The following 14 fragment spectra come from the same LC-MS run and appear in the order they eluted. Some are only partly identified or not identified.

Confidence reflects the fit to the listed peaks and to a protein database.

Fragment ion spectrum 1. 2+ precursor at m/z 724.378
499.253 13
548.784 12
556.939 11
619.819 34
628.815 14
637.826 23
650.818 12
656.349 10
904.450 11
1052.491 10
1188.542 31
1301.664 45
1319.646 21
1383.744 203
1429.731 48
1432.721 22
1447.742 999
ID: VRAGDNKYM[Oxidation]HLK [0.90]
PTMs: oxidation on M9
Monoisotopic mass: 1446.7402 Da
Backbone bonds with an ion: 4 of 11
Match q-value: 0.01
Measured neutral mass: 1446.741 Da
Annotation: b5 (499.253); b8 (904.450); b10 (1188.542); b11 (1301.664); precursor (1447.742)

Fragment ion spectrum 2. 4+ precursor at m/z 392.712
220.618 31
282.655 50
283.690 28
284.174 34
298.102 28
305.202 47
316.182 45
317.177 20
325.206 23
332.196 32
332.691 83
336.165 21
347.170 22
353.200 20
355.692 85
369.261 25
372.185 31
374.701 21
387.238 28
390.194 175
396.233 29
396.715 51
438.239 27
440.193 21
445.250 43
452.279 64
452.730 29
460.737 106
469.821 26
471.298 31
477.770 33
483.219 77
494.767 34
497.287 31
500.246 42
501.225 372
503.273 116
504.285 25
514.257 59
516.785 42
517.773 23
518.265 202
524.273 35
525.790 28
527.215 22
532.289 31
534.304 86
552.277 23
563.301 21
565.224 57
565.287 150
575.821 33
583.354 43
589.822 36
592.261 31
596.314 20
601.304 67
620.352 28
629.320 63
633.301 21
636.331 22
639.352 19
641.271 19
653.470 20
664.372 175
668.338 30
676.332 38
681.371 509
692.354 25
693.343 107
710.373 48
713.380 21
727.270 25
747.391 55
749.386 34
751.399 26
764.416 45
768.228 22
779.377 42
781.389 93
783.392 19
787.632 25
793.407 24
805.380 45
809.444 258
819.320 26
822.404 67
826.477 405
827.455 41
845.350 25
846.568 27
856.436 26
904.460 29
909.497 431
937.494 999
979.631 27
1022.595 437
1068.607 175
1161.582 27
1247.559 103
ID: VGRRPDQQLQGEGK [0.90]
PTMs: none
Monoisotopic mass: 1566.8227 Da
Backbone bonds with an ion: 5 of 13
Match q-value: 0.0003
Measured neutral mass: 1566.819 Da
Annotation: y4-H2O (372.185); y4 (390.194); b7-NH3(2+) (396.715); b4-NH3 (452.279); b8-NH3(2+) (460.737); y5-H2O (500.246); y5-NH3 (501.225); b9-H2O(2+) (516.785); y5 (518.265); b9(2+) (525.790); b10(2+) (589.822); b6 (681.371); b7 (809.444); a8 (909.497); b8 (937.494)

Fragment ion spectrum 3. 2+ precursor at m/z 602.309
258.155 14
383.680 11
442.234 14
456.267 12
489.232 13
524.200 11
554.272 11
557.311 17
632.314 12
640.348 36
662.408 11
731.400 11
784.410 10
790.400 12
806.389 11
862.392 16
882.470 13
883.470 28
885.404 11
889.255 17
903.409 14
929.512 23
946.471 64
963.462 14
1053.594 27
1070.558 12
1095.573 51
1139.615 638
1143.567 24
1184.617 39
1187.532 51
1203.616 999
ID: TRPEVGEM[Oxidation]LR [0.60]
Measured neutral mass: 1202.603 Da
Annotation: b2 (258.155); b6 (640.348); y8-CH4SO (882.470); y8 (946.471); precursor (1203.616)

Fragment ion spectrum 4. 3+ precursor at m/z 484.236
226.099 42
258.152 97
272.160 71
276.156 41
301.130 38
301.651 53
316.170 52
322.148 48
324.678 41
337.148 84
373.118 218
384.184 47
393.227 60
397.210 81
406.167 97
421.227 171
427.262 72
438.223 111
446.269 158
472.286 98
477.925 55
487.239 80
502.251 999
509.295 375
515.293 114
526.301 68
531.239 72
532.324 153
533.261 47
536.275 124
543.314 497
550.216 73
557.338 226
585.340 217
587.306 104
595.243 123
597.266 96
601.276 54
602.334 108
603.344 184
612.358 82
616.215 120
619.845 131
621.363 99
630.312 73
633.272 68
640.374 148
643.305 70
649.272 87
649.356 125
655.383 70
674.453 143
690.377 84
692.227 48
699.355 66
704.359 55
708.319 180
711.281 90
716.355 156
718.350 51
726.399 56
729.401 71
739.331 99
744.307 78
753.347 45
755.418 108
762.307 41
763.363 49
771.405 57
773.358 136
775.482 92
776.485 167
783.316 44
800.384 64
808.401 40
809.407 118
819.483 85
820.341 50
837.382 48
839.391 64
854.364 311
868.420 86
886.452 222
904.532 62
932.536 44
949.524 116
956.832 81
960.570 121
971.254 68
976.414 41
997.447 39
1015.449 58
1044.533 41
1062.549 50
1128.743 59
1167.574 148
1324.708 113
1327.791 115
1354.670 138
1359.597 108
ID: QNM[Oxidation]ENKFPGLEK [0.90]
PTMs: oxidation on M3
Monoisotopic mass: 1449.6922 Da
Backbone bonds with an ion: 5 of 11
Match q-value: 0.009
Measured neutral mass: 1449.686 Da
Annotation: y5(2+) (272.160); y2 (276.156); b3-NH3 (373.118); y4 (446.269); y5 (543.314); b5-NH3 (616.215); y6 (690.377); b6-NH3 (744.307); y8 (932.536); y9-NH3 (1044.533)

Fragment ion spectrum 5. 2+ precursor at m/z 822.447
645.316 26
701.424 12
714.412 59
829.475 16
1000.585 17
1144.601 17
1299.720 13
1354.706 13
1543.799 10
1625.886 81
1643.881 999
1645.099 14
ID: TDKDGKGIQSLGSPIK [0.90]
PTMs: none
Monoisotopic mass: 1642.8890 Da
Backbone bonds with an ion: 5 of 15
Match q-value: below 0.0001
Measured neutral mass: 1642.879 Da
Annotation: b6 (645.316); y7 (701.424); y14(2+) (714.412); y8 (829.475); y13 (1299.720); precursor (1643.881)

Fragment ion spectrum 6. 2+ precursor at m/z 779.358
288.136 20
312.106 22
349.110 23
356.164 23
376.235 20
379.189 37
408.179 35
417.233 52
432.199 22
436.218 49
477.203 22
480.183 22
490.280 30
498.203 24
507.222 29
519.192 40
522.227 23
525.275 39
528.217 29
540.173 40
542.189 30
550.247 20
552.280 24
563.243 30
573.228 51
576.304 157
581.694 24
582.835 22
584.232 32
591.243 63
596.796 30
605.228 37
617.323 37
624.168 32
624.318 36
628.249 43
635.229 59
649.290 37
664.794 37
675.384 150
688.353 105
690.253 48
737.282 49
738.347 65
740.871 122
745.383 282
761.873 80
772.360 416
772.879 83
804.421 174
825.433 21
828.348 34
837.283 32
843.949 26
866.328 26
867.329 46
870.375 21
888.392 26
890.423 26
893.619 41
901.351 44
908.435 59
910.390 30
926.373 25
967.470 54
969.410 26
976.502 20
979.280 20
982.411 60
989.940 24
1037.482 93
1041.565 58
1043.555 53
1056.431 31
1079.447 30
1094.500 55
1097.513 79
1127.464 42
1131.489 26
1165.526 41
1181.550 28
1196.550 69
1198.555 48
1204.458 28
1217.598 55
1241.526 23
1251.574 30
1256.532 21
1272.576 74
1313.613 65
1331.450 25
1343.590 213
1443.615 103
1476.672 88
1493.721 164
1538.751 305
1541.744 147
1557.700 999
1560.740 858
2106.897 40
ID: TLM[Oxidation]DNYEVSGGTVR [0.90]
PTMs: oxidation on M3
Monoisotopic mass: 1556.7141 Da
Backbone bonds with an ion: 7 of 13
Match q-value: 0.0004
Measured neutral mass: 1556.701 Da
Annotation: b4 (477.203); b5-H2O (573.228); y6 (576.304); b5 (591.243); y7 (675.384); b6-NH3 (737.282); y8 (804.421); b7-NH3 (866.328); y9 (967.470); b8 (982.411); y11 (1196.550); y12 (1343.590)

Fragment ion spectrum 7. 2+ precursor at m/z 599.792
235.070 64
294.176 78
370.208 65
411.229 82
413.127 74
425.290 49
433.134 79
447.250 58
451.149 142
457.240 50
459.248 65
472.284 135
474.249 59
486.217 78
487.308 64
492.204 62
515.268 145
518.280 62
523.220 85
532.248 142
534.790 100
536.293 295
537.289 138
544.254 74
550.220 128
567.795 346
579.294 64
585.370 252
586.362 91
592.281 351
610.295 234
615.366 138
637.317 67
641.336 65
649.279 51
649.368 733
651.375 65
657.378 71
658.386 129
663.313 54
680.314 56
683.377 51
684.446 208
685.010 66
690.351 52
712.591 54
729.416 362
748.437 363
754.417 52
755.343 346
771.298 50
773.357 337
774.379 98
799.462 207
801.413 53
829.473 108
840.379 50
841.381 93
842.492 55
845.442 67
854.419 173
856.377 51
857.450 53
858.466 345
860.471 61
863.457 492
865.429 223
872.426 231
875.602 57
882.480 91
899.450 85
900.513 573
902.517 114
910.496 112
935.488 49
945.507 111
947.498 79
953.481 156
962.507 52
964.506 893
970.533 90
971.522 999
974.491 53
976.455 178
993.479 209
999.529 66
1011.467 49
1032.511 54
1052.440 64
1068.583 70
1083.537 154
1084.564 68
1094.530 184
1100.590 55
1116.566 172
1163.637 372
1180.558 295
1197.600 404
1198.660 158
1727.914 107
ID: SM[Oxidation]TDVLTM[Oxidation]LR [0.99]
PTMs: oxidation on M2 and oxidation on M8
Monoisotopic mass: 1197.5733 Da
Backbone bonds with an ion: 5 of 9
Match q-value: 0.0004
Measured neutral mass: 1197.569 Da
Annotation: b2 (235.070); b4-H2O (433.134); b4 (451.149); y4-CH4SO (472.284); y8-NH3(2+) (474.249); b5-CH4SO (486.217); y4-H2O (518.280); y4 (536.293); b5 (550.220); precursor-CH4SO(2+) (567.795); y5-CH4SO (585.370); y5 (649.368); b6 (663.313); y6 (748.437); y7-CH4SO (799.462); y7-H2O (845.442); y7 (863.457); y8-CH4SO (900.513); y8-NH3 (947.498); y8 (964.506); y9-NH3 (1094.530)

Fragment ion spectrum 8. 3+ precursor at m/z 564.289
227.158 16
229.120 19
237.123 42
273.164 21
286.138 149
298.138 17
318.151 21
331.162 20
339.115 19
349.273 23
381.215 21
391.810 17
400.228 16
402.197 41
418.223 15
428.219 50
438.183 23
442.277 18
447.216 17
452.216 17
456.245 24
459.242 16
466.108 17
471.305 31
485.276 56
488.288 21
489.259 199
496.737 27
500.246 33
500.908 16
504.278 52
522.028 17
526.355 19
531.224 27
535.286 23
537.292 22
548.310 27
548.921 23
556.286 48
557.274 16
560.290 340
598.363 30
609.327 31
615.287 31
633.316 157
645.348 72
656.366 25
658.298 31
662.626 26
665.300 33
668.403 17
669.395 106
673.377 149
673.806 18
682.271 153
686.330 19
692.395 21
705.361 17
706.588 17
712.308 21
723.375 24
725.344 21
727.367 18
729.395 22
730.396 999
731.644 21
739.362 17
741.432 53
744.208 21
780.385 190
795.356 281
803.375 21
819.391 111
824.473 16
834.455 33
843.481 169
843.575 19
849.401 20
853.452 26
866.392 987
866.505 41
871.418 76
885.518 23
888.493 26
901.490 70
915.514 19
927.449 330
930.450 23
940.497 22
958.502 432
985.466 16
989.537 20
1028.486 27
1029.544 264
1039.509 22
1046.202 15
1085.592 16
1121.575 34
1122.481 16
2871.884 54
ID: LQDLYM[Oxidation]ALQAFSFK [0.90]
PTMs: oxidation on M6
Monoisotopic mass: 1689.8436 Da
Backbone bonds with an ion: 5 of 13
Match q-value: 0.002
Measured neutral mass: 1689.845 Da
Annotation: y3 (381.215); y8(2+) (456.245); b5 (633.316); y12(2+) (725.344); y6 (727.367); y13-H2O(2+) (780.385)

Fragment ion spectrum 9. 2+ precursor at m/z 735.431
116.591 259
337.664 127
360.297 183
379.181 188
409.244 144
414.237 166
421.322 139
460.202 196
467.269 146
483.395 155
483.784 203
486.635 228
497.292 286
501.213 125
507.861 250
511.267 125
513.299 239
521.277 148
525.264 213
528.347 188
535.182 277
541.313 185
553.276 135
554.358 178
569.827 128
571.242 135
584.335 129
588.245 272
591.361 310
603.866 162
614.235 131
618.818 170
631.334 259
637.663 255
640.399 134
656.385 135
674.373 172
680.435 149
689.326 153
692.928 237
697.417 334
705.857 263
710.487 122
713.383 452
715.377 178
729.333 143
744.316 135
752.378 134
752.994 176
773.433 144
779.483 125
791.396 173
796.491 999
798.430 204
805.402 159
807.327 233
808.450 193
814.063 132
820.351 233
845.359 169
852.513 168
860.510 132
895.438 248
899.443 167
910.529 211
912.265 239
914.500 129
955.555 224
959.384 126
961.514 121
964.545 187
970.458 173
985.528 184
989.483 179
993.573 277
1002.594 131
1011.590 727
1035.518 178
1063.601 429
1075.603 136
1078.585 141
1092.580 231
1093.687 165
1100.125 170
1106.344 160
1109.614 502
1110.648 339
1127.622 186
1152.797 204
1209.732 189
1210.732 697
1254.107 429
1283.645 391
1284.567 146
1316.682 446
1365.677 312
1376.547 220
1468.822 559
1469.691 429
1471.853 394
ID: IKAALEAVGGTVVLE [0.90]
PTMs: none
Monoisotopic mass: 1468.8501 Da
Backbone bonds with an ion: 6 of 14
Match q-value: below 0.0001
Measured neutral mass: 1468.847 Da
Annotation: b11-H2O(2+) (497.292); y7 (674.373); b7 (697.417); y8 (773.433); b8 (796.491); b10 (910.529); b11-H2O (993.573); b11 (1011.590); b12 (1110.648); b13 (1209.732)

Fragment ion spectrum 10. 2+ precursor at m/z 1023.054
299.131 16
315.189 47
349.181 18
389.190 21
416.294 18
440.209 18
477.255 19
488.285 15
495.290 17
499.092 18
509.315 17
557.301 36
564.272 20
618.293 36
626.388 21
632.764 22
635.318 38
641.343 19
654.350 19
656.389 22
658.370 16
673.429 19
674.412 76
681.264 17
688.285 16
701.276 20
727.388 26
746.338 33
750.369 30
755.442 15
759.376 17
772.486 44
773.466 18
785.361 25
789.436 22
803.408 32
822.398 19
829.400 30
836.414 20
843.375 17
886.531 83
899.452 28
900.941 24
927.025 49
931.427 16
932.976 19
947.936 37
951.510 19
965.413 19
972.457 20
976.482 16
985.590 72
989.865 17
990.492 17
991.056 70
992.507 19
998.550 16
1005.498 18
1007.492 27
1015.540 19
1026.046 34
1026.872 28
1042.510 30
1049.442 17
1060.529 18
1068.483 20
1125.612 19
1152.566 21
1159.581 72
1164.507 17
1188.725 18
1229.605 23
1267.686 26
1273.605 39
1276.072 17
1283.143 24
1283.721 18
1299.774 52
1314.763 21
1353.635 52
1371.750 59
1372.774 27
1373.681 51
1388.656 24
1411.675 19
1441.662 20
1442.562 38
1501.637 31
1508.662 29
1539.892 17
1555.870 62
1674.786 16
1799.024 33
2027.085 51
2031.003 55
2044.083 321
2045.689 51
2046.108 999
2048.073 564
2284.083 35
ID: TM[Oxidation]IQQQGGSIVNVGSIVGLK [0.90]
PTMs: oxidation on M2
Monoisotopic mass: 2044.0987 Da
Backbone bonds with an ion: 8 of 19
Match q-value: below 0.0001
Measured neutral mass: 2044.093 Da
Annotation: y4 (416.294); b5 (618.293); y7-NH3 (656.389); y7 (673.429); b6 (746.338); y8 (772.486); b7-H2O (785.361); b8-NH3 (843.375); y9 (886.531); y10 (985.590); precursor-CH4SO(2+) (991.056); b10-H2O (1042.510); b10 (1060.529); b11 (1159.581); b12 (1273.605); y14 (1299.774); b14-H2O (1411.675); y16 (1555.870)

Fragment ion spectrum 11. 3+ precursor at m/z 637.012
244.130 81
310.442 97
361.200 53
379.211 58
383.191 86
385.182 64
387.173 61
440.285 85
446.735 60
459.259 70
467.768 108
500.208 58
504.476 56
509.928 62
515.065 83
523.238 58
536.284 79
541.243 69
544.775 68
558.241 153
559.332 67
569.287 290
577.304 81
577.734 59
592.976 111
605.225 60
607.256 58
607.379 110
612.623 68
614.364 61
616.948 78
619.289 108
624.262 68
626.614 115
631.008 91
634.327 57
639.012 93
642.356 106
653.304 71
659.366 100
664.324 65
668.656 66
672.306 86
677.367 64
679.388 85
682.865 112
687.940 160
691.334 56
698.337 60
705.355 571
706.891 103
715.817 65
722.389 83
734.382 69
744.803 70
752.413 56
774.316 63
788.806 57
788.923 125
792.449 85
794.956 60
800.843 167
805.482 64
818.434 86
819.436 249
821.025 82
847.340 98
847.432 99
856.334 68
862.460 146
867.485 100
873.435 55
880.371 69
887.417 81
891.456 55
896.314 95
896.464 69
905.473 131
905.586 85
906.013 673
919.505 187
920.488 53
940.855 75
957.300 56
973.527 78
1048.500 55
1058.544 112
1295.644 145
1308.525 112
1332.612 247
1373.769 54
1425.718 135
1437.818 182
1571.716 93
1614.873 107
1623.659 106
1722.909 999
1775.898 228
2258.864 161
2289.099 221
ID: VSFSDKVNLTLGSIWDK [0.90]
PTMs: none
Monoisotopic mass: 1907.9993 Da
Backbone bonds with an ion: 7 of 16
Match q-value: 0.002
Measured neutral mass: 1908.014 Da
Annotation: y2-H2O (244.130); precursor-H2O(3+) (631.008); b6 (664.324); y6 (705.355); b14-H2O(2+) (722.389); y7 (818.434); b16-NH3(2+) (873.435); y16-H2O(2+) (896.464); y16(2+) (905.473); y8 (919.505); y12 (1373.769); y15 (1722.909)

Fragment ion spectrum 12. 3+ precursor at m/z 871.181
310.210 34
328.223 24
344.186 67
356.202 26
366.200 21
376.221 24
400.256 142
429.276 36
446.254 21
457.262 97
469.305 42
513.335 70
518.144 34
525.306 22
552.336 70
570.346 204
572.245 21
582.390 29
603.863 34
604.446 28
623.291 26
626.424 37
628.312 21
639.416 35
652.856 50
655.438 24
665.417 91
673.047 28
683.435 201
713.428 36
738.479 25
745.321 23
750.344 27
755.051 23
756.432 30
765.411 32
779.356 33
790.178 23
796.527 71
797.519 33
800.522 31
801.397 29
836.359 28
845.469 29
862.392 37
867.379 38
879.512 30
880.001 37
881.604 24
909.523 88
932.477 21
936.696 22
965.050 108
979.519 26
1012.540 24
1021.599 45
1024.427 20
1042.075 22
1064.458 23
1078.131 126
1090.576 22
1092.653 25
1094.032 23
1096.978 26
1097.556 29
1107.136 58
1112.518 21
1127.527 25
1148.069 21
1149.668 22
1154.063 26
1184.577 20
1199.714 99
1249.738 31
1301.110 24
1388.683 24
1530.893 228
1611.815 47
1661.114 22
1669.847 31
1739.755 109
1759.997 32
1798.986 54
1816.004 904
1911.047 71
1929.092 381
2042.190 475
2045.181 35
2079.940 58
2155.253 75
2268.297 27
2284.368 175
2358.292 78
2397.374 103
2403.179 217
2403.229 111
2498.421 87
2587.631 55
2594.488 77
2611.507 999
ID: ITLELLIGNNPEVGKGTHVIIPVGK [0.99]
PTMs: none
Monoisotopic mass: 2610.5109 Da
Backbone bonds with an ion: 12 of 24
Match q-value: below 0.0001
Measured neutral mass: 2610.521 Da
Annotation: b3-H2O (310.210); b3 (328.223); y4 (400.256); b4 (457.262); internal LELL (469.305); y5 (513.335); b5-H2O (552.336); b5 (570.346); y6 (626.424); a6 (655.438); b6-H2O (665.417); b6 (683.435); b7 (796.527); y17(2+) (880.001); y19(2+) (965.050); y20(2+) (1021.599); y21(2+) (1078.131); y24(2+) (1249.738); y15 (1530.893); y18-NH3 (1798.986); y18 (1816.004); y19-H2O (1911.047); y19 (1929.092); y20 (2042.190); y21 (2155.253); y23 (2397.374); y24 (2498.421); precursor (2611.507)

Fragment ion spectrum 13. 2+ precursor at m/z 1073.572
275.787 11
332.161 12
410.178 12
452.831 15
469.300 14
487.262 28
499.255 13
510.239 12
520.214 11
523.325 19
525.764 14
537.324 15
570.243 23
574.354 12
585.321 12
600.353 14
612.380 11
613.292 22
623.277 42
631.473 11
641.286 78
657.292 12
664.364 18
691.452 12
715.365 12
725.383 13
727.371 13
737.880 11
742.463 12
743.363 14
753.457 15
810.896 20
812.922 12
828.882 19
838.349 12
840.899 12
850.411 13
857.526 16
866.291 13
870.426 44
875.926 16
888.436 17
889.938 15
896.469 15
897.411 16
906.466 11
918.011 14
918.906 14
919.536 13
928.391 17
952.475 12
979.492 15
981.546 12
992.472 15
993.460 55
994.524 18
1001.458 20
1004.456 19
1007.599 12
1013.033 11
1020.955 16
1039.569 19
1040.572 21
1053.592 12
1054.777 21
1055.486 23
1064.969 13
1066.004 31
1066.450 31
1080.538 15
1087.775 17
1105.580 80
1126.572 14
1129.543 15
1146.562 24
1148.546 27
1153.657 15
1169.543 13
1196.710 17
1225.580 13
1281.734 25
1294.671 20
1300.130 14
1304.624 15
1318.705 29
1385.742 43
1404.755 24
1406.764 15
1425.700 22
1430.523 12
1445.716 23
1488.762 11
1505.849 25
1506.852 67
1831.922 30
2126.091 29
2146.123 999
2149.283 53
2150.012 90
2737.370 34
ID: ADGAPSAAPPDGLLASPDLGLLK [0.60]
Measured neutral mass: 2145.129 Da
Annotation: b7 (570.243); a8 (613.292); b8-H2O (623.277); b8 (641.286); y12 (1196.710); b15 (1304.624); b17 (1488.762); y15 (1505.849); precursor (2146.123)

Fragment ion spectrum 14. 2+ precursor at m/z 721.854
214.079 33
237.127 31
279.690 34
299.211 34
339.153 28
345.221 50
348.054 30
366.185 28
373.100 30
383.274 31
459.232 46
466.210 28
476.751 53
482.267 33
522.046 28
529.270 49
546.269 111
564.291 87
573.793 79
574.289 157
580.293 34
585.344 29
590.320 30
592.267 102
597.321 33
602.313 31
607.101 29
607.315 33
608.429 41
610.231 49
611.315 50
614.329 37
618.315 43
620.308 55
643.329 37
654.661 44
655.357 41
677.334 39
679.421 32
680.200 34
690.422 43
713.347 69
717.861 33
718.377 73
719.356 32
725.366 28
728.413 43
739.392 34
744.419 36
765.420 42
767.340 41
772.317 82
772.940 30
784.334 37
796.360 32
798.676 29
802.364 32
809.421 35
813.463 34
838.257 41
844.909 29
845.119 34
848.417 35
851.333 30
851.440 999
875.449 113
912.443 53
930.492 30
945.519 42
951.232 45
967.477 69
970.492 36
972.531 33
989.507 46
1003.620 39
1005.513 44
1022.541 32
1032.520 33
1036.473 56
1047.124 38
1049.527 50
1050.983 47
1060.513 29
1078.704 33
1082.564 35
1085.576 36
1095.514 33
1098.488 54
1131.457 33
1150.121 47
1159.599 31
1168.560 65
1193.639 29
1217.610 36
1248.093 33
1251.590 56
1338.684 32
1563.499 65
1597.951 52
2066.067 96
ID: [Gln->pyro-Glu]-QQGPPTPFDFLGR [0.99]
PTMs: cyclisation to pyroglutamate on the N-terminus
Monoisotopic mass: 1441.6990 Da
Backbone bonds with an ion: 7 of 12
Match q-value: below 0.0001
Measured neutral mass: 1441.693 Da
Annotation: y3 (345.221); y8(2+) (476.751); y10(2+) (573.793); b6 (592.267); y11(2+) (602.313); y5 (607.315); precursor-NH3(2+) (713.347); y7 (851.440); y9-NH3 (1032.520); y9 (1049.527); b10 (1098.488); b12-NH3 (1251.590)

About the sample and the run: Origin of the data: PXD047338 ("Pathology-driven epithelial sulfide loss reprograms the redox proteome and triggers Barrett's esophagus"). The analysed material came from Homo sapiens. The study examines protein persulfidation and total proteome changes in esophageal epithelium across healthy squamous, reflux-exposed (GERD) and metaplastic (Barrett's esophagus) tissue from patients. Experimental models altering hydrogen sulfide levels are also used. Recorded for this sample: material: esophageal biopsy. Digestion: trypsin. Mass spectrometer used: timsTOF Pro 2.